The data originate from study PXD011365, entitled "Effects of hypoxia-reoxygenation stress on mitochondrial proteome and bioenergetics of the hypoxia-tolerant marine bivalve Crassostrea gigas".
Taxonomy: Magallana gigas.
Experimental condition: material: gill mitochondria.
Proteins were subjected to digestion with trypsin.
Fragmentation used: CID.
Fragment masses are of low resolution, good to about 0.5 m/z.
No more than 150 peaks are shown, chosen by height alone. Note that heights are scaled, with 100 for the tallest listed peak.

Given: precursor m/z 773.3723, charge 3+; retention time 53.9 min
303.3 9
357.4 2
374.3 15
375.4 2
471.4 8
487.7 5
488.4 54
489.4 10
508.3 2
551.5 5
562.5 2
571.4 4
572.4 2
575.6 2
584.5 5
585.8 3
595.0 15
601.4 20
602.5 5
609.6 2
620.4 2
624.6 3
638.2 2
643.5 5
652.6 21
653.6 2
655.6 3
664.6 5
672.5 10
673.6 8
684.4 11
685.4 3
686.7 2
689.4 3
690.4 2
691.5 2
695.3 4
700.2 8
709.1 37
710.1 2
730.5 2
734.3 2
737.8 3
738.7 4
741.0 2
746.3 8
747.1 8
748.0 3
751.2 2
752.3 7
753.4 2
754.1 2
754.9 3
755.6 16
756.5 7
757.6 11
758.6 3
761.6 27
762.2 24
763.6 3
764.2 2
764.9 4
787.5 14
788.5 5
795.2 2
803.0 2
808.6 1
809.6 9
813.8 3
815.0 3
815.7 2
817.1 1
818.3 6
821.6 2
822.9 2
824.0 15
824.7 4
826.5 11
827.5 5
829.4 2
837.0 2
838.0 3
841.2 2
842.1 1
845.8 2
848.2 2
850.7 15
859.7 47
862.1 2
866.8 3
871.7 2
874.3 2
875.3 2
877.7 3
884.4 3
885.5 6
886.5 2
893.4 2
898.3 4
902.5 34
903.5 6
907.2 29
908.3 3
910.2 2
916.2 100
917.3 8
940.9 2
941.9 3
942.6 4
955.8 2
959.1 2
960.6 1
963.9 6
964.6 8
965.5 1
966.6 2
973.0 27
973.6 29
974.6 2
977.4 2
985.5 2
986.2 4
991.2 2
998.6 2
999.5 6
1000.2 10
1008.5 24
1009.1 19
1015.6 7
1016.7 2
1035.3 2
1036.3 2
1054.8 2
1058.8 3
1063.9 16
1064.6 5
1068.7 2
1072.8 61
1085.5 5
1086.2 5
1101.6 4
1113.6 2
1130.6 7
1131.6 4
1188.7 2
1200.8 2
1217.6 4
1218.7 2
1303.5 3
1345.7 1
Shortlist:
1. RLEGDIAAM(ox)QSDLDDALNAQR (confidence 99%)
Mods: oxidation on M9 | Chemical formula: C93H156N30O37S | Calculated monoisotopic mass: 2317.0968 Da | Precursor mass error: -0.8 ppm | Intensity explained: 64% | Bond coverage: 16 of 20 | Protein match: Paramyosin (CGI_10001653, K1QTC1) | Organism: Magallana gigas | Precursor neutral mass: 2317.095 Da
Fragment annotation: y2 303.3, y3 374.3, y3 isotope 375.4, y4-17 471.4, y4 488.4, y4 isotope 489.4, b5 571.4, b5 isotope 572.4, b11^2 595.0, y5 601.4, y5 isotope 602.5, b12^2 652.6, y6 672.5, b6 684.4, b6 isotope 685.4, b13^2 709.1, b7 755.6, b7 isotope 756.5, b14-18^2 757.6, y7 787.5, y7 isotope 788.5, b15^2 824.0, b8 826.5, b8 isotope 827.5, b16-18^2 850.7, b16^2 859.7, y8-17 885.5, y8-17 isotope 886.5, y8 902.5, y8 isotope 903.5, b17-18^2 907.2, b17^2 916.2, b18^2 973.0, b9 973.6, b9 isotope 974.6, b19^2 1008.5, y9 1015.6, y9 isotope 1016.7, b20^2 1072.8, b10 1101.6, y10 1130.6, y10 isotope 1131.6, b11 1188.7, y11 1217.6, y11 isotope 1218.7